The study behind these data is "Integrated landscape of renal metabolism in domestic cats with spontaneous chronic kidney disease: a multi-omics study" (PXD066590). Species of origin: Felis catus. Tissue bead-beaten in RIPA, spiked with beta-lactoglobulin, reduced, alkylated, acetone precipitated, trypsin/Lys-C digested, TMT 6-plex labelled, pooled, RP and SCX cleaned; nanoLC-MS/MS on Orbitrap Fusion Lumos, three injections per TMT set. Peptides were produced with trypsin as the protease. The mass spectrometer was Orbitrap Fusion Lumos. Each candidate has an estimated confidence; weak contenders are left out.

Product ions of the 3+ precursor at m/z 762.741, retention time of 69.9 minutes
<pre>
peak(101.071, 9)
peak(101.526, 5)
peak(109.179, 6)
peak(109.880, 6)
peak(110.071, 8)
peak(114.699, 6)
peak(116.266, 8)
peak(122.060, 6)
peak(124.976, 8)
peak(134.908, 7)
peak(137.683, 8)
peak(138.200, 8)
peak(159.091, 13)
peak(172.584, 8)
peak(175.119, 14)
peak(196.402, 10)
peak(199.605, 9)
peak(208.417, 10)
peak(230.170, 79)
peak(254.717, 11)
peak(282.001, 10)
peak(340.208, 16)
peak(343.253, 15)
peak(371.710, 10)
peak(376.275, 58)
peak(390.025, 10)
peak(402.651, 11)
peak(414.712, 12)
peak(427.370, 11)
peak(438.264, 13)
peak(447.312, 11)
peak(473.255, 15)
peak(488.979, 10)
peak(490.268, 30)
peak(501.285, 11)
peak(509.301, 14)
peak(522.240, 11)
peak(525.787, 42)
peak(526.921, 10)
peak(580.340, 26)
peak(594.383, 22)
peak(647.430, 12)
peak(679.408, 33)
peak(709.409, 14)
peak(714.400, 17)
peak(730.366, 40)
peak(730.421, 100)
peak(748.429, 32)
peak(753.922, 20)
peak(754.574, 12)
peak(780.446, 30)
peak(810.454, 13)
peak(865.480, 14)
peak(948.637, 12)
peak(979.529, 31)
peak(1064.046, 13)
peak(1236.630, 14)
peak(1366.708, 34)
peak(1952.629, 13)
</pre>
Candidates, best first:
1. (+229.16)-AHAAVWNAQEAQADFAK(+229.16), probability 98%
Share of listed intensity explained: 45%
Protein: peptidylprolyl isomerase (AIP, A0ABI7YWV5)
Location: 274-290
Species: Felis catus
Measured neutral mass: 2285.201 Da
Labelled peaks: 376.275 [y1 +K(+229.16)], 447.312 [y2 +A], 594.383 [y3 +F], 709.409 [y4 +D], 780.446 [y5 +A], 1236.630 [y9], 438.264 [b2 +(+229.16)-AH], 509.301 [b3 +A], 580.340 [b4 +A], 679.408 [b5 +V], 340.208 [b5++], 865.480 [b6 +W], 979.529 [b7 +N], 490.268 [b7++], 525.787 [b8++ +A], 101.071 [imm. Q], 110.071 [imm. H], 159.091 [imm. W], 230.170 [intact tag]